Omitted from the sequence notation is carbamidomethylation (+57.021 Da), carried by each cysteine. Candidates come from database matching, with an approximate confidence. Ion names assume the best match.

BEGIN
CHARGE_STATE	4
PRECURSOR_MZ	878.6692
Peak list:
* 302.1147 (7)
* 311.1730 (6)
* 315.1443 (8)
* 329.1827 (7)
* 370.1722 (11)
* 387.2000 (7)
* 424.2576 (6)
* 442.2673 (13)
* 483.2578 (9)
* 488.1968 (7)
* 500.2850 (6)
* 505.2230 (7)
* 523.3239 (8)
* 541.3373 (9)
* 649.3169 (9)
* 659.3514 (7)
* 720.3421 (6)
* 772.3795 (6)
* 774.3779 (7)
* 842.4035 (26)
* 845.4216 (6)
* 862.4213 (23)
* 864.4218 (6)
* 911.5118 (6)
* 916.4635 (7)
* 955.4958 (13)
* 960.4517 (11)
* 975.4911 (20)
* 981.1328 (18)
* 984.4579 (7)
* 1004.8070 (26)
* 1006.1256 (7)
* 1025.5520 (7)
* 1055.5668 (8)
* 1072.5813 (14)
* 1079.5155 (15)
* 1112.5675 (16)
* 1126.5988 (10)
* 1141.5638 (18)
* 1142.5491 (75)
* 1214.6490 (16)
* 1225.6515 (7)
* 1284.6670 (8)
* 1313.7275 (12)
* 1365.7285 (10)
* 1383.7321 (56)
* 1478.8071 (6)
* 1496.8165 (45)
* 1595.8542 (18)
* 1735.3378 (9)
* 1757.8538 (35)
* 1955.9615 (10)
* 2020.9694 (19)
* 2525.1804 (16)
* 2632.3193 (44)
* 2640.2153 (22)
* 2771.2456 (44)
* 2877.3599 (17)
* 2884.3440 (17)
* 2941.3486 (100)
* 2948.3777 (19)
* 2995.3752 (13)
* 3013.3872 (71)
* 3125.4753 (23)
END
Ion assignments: y5 = 649.3169 | y7 +NV = 862.4213 | y9 +HL = 1112.5675 | y18 = 2020.9694 | y22 = 2525.1804 | y23 +D = 2640.2153 | y24 +M = 2771.2456 | y25 +L = 2884.3440 | y26 +G = 2941.3486 | y26+++ = 981.1328 | y27+++ +A = 1004.8070 | y28 +L = 3125.4753 | b3 +K[Carbamyl]TN = 387.2000 | b4 +L = 500.2850 | b19++ = 1079.5155 | y8-CH4SO = 911.5118 | y26-CH4SO = 2877.3599 | y27-NH3 = 2995.3752 | b3-NH3 = 370.1722 | b4-NH3 = 483.2578 | TNL-H2O internal = 311.1730 | TNL internal = 329.1827 | GYFH internal = 505.2230
Proposed peptides:
  K[Carbamyl]TNLAGLMDGYFHHEASIEGGQHLNVNVM[Oxidation]NR (0.40)

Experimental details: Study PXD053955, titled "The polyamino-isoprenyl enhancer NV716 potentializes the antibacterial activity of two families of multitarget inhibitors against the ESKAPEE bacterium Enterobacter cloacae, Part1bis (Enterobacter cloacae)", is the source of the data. The origin of the sample is Enterobacter cloacae. Conditions of this sample: strain: ATCC 23355; material: cell lysate; extract: streptavidin enrichment of click-labelled proteins. Digestion enzyme: trypsin. Mass spectrometer used: Q Exactive Plus. Fragment m/z values are singly charged equivalents where a charge could be assigned, and as recorded otherwise.